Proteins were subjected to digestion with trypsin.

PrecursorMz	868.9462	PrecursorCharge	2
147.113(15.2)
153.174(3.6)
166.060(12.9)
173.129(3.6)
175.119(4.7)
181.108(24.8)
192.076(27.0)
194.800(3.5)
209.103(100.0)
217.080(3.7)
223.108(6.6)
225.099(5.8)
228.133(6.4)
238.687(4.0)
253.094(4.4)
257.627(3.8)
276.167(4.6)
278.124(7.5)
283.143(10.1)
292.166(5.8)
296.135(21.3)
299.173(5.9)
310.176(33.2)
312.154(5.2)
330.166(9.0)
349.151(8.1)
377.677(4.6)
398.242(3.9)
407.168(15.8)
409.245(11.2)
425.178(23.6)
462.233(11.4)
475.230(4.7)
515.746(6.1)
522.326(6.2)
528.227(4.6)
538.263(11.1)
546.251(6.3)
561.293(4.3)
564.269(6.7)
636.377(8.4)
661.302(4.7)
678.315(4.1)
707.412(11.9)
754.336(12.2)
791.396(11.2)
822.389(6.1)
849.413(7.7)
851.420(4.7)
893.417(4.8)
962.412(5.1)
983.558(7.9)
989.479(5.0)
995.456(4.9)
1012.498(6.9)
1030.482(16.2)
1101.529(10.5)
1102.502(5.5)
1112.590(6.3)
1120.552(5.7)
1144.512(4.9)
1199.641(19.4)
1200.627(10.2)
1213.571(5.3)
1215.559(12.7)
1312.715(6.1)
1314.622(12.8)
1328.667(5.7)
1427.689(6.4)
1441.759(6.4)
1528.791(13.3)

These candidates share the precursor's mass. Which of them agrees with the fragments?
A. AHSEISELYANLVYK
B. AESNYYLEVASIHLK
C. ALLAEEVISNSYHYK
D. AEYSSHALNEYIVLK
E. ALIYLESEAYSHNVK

A: AHSEISELYANLVYK. Tally of matched b and y ions: 23 for A, 1 for B, 3 for C, 1 for D and 1 for E.

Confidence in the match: 99%
Fragment assignments: {"209.103": "b2", "310.176": "y2", "181.108": "a2", "425.178": "b4", "296.135": "b3", "1199.641": "y10", "1030.482": "b9", "407.168": "b4-H2O", "147.113": "y1", "1528.791": "y13", "1215.559": "b11", "754.336": "b7", "707.412": "y6", "462.233": "LYAN internal", "409.245": "y3", "538.263": "b5", "1101.529": "b10", "330.166": "SEI internal", "636.377": "y5", "349.151": "YAN internal", "983.558": "y8", "849.413": "b8-H2O", "278.124": "b3-H2O", "228.133": "NL internal", "1441.759": "y12", "1112.590": "y9", "522.326": "y4", "515.746": "b9++", "1312.715": "y11", "299.173": "ANL internal", "292.166": "y2-H2O", "225.099": "HS internal", "1328.667": "b12", "312.154": "SEI-H2O internal", "377.677": "b7++", "398.242": "ANLV internal", "217.080": "SE internal"}